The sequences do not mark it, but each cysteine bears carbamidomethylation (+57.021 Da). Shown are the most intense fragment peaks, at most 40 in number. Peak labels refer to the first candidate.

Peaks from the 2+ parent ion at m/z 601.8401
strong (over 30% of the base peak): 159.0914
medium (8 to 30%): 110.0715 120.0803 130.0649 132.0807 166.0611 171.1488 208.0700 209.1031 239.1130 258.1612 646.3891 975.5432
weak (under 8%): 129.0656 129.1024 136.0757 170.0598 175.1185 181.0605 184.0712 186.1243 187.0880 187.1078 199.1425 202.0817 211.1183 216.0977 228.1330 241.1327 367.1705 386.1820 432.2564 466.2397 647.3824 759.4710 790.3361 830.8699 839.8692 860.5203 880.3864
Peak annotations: y1 175.1185, y4 432.2564, y6 646.3891, y7 759.4710, y8 860.5203, y9 975.5432, b2 129.0656, b3 228.1330
Assignment: GAVDTLTIGLSR (0.90)
Modified residues: none | Elemental formula: C51H91N15O18 | Precursor error: -0.8 ppm | Matched intensity: 12% | Order not shown by the fragments: G1-A2, T7-I8, G9-S11

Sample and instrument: Digestion enzyme: trypsin. Acquisition: HCD on Q Exactive.